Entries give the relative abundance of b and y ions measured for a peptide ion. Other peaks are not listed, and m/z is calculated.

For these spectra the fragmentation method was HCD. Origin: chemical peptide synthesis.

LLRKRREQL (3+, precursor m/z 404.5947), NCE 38
peak 132.102 56 "y_1+" | peak 383.277 45 "b_3+" | peak 412.290 40 "b_6++" |
peak 476.812 100 "b_7++" | peak 493.304 57 "y_7++"

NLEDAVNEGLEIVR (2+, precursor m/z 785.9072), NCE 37
peak 175.119 31 "y_1+" | peak 228.134 49 "b_2+" | peak 274.187 12 "y_2+" |
peak 357.177 21 "b_3+" | peak 387.271 22 "y_3+" | peak 472.204 12 "b_4+" |
peak 516.314 14 "y_4+" | peak 543.241 14 "b_5+" | peak 629.398 5 "y_5+" |
peak 642.309 3 "b_6+" | peak 686.420 64 "y_6+" | peak 815.462 25 "y_7+" |
peak 929.505 100 "y_8+" | peak 1028.573 52 "y_9+" | peak 1099.611 50 "y_10+" |
peak 1214.638 55 "y_11+" | peak 1343.680 46 "y_12+"

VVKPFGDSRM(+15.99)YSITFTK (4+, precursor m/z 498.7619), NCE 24
peak 147.113 3 "y_1+" | peak 198.118 1 "y_3++" | peak 199.144 10 "b_2+" |
peak 248.160 5 "y_2+" | peak 248.642 6 "y_4++" | peak 286.184 1 "b_5++" |
peak 305.184 2 "y_5++" | peak 314.694 1 "b_6++" | peak 327.239 1 "b_3+" |
peak 372.208 2 "b_7++" | peak 378.531 2 "b_10+++" | peak 395.229 8 "y_3+" |
peak 432.885 3 "b_11+++" | peak 455.555 1 "y_11+++" | peak 461.896 16 "b_12+++" |
peak 493.775 1 "b_9++" | peak 496.277 34 "y_4+" | peak 533.273 3 "b_14+++" |
peak 555.936 16 "y_14+++" | peak 567.292 3 "b_10++" | peak 598.635 100 "y_15+++" |
peak 609.361 13 "y_5+" | peak 625.316 16 "y_10++" | peak 631.657 83 "y_16+++" |
peak 648.824 8 "b_11++" | peak 682.829 7 "y_11++" | peak 692.340 22 "b_12++" |
peak 696.393 3 "y_6+" | peak 711.340 10 "y_12++" | peak 743.409 1 "b_7+" |
peak 748.882 7 "b_13++" | peak 784.874 2 "y_13++" | peak 799.406 3 "b_14++" |
peak 833.401 66 "y_14++" | peak 859.456 1 "y_7+" | peak 872.940 1 "b_15++"

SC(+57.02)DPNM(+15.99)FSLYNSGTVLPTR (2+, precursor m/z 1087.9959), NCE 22
peak 175.119 4 "y_1+" | peak 276.167 1 "y_2+" | peak 363.097 6 "b_3+" |
peak 373.219 88 "y_3+" | peak 486.303 47 "y_4+" | peak 574.193 2 "b_5+" |
peak 585.372 7 "y_5+" | peak 686.420 5 "y_6+" | peak 721.228 9 "b_6+" |
peak 743.441 9 "y_7+" | peak 830.473 11 "y_8+" | peak 868.296 19 "b_7+" |
peak 906.951 100 "y_16++" | peak 944.516 24 "y_9+" | peak 955.328 5 "b_8+" |
peak 964.465 37 "y_17++" | peak 1068.412 14 "b_9+" | peak 1107.579 31 "y_10+" |
peak 1220.663 16 "y_11+" | peak 1231.476 11 "b_10+" | peak 1307.695 29 "y_12+" |
peak 1345.519 5 "b_11+" | peak 1432.551 4 "b_12+" | peak 1454.764 16 "y_13+" |
peak 1489.572 2 "b_13+" | peak 1601.799 4 "y_14+" | peak 1689.688 15 "b_15+" |
peak 1715.842 3 "y_15+" | peak 1802.772 28 "b_16+" | peak 1812.895 2 "y_16+"

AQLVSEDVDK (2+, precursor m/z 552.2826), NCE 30
peak 147.113 31 "y_1+" | peak 200.103 100 "b_2+" | peak 262.140 8 "y_2+" |
peak 313.187 39 "b_3+" | peak 361.208 5 "y_3+" | peak 396.193 3 "y_7++" |
peak 412.255 4 "b_4+" | peak 476.235 6 "y_4+" | peak 516.764 5 "y_9++" |
peak 605.278 6 "y_5+" | peak 692.310 52 "y_6+" | peak 791.378 60 "y_7+" |
peak 904.462 79 "y_8+"

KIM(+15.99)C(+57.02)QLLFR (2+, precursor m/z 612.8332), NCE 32
peak 175.119 86 "y_1+" | peak 242.186 34 "b_2+" | peak 322.187 47 "y_2+" |
peak 389.222 10 "b_3+" | peak 435.271 38 "y_3+" | peak 492.244 31 "y_7++" |
peak 548.355 31 "y_4+" | peak 548.786 15 "y_8++" | peak 676.414 36 "y_5+" |
peak 677.311 6 "b_5+" | peak 790.395 14 "b_6+" | peak 836.445 91 "y_6+" |
peak 903.479 17 "b_7+" | peak 983.480 100 "y_7+" | peak 1096.564 50 "y_8+"

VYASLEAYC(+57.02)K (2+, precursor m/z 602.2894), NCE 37
peak 147.113 19 "y_1+" | peak 263.139 66 "b_2+" | peak 307.143 100 "y_2+" |
peak 334.176 8 "b_3+" | peak 421.208 1 "b_4+" | peak 470.207 53 "y_3+" |
peak 541.244 44 "y_4+" | peak 670.286 28 "y_5+" | peak 783.371 14 "y_6+" |
peak 870.403 27 "y_7+" | peak 897.435 2 "b_8+" | peak 941.440 42 "y_8+" |
peak 1104.503 8 "y_9+"